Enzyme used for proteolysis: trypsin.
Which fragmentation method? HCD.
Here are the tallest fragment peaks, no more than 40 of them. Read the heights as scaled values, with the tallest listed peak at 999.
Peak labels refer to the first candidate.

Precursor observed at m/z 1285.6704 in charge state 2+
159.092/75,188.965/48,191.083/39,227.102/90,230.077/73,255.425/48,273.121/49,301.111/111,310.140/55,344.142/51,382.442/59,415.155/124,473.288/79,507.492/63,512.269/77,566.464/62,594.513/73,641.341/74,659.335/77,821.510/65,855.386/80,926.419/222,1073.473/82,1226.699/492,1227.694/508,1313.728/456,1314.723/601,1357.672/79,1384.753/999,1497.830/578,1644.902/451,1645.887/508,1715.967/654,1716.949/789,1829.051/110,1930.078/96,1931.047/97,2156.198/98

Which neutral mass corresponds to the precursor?
Mass (neutral) 2569.326 Da, computed as (m/z − 1.00728) × 2.

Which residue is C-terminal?
It is arginine (R).

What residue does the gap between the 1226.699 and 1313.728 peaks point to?
The gap is 87.029, which matches serine (S), residue mass 87.032.

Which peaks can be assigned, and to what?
{"473.288": "y5", "1226.699": "y12", "1313.728": "y13", "1384.753": "y14", "1497.830": "y15", "1644.902": "y16", "1715.967": "y17", "1829.051": "y18", "1930.078": "y19", "2156.198": "y21", "230.077": "b2", "301.111": "b3", "415.155": "b4", "855.386": "b8", "926.419": "b9", "1073.473": "b10", "273.121": "a3", "227.102": "int(PE)", "512.269": "int(PETLA)", "659.335": "int(PETLAF)", "1227.694": "y12 iso1", "1314.723": "y13 iso1"}

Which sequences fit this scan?
#1 NDANPETLAFIASPEIVMALGLAGR: 99%